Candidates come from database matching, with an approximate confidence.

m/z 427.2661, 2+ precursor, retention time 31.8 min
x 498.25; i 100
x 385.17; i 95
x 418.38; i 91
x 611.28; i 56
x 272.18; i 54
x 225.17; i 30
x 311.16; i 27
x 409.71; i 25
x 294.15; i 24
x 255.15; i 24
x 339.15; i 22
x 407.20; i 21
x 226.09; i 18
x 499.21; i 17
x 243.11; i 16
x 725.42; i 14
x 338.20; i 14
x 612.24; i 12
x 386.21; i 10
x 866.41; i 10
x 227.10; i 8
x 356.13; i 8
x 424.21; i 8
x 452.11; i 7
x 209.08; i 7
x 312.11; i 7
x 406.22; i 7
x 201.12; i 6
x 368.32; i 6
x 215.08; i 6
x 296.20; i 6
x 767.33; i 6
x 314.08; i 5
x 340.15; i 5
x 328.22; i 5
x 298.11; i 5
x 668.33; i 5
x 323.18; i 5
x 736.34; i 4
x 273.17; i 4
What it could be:
1) QNIILPR, high
Modifications: none
Formula: C38H68N12O10
Theoretical neutral mass: 852.5181 Da
Precursor error: -0.6 ppm
Protein match: Plipastatin synthase subunit E (ppsE, O31827)
Protein positions: 971-977
Taxon: Bacillus subtilis
Measured neutral mass: 852.518 Da
Assigned peaks:
x 498.25; i 100; annotation y4
x 385.17; i 95; annotation y3
x 418.38; i 91; annotation precursor-H2O++
x 611.28; i 56; annotation y5
x 272.18; i 54; annotation y2
x 225.17; i 30; annotation b2-H2O
x 311.16; i 27; annotation ?
x 409.71; i 25; annotation ?
x 294.15; i 24; annotation ?
x 255.15; i 24; annotation y2-NH3
x 339.15; i 22; annotation b3-NH3
x 407.20; i 21; annotation ?
x 226.09; i 18; annotation ?
x 499.21; i 17; annotation y4 isotope
x 243.11; i 16; annotation b2
x 725.42; i 14; annotation y6
x 338.20; i 14; annotation b3-H2O
x 612.24; i 12; annotation y5 isotope
x 386.21; i 10; annotation y3 isotope
x 866.41; i 10; annotation ?
x 227.10; i 8; annotation ?
x 356.13; i 8; annotation b3
x 424.21; i 8; annotation ?
x 452.11; i 7; annotation b4-NH3
x 209.08; i 7; annotation ?
x 312.11; i 7; annotation ?
x 406.22; i 7; annotation ?
x 201.12; i 6; annotation ?
x 368.32; i 6; annotation y3-NH3
x 215.08; i 6; annotation a2
x 296.20; i 6; annotation ?
x 767.33; i 6; annotation ?
x 314.08; i 5; annotation ?
x 340.15; i 5; annotation ?
x 328.22; i 5; annotation a3
x 298.11; i 5; annotation ?
x 668.33; i 5; annotation ?
x 323.18; i 5; annotation ?
x 736.34; i 4; annotation ?
x 273.17; i 4; annotation ?

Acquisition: The sample was prepared from Bacillus subtilis subsp. subtilis NCIB 3610 = ATCC 6051 = DSM 10. Experimental condition: strain: NCIB 3610; material: pellicle biofilm cells; time: 28 h. The protease here was trypsin. The peptide ions were fragmented by HCD. Expect fragment mass errors of up to 0.5 m/z.